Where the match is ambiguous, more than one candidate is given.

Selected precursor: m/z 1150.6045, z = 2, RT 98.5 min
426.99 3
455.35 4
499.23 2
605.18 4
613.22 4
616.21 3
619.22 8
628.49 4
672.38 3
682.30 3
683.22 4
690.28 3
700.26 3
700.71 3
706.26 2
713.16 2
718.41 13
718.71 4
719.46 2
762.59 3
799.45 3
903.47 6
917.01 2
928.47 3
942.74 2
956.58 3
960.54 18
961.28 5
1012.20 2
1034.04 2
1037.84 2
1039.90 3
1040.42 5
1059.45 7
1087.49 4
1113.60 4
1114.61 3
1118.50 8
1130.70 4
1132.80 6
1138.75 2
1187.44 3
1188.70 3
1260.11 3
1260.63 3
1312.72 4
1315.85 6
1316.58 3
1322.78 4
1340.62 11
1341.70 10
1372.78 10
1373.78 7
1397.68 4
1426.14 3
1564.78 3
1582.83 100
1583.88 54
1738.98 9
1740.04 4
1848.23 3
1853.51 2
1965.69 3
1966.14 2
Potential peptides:
1. FIDSVGVPLGGAGAVGPGTEALTSK (0.90)
Modified residues: none
Formula: C102H166N26O34
Monoisotopic mass: 2299.2060 Da
Precursor mass error: -5.0 ppm
Cleavages seen: 10 of 24
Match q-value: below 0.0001
Source protein: Uncharacterized protein (AB1Y20_011270, A0AB34IP31)
Protein's organism: Prymnesium parvum
Peaks accounted for: 903.47 is y9, 960.54 is y10, 1059.45 is y11, 1130.70 is y12, 1315.85 is y15, 1372.78 is y16, 1582.83 is y18, 1738.98 is y20, 619.22 is b6, 718.41 is b7, 928.47 is b9, 1340.62 is b15, 1397.68 is b16, 1966.14 is b22, 1564.78 is y18-H2O, 1322.78 is b15-H2O, 1312.72 is a15, 1341.70 is b15 13C, 1373.78 is y16 13C, 1583.88 is y18 13C, 1740.04 is y20 13C

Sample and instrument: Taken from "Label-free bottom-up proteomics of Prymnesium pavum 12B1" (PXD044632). Organism of origin: Prymnesium parvum. Sample details: strain: 12B1; material: lyophilized cell pellet; extract: tryptic peptides (urea/SDS lysate). Proteins were proteolysed with trypsin. Spectra were acquired by CID fragmentation; the instrument was Orbitrap Fusion. Low-resolution MS/MS; allow 0.5 m/z on fragment masses.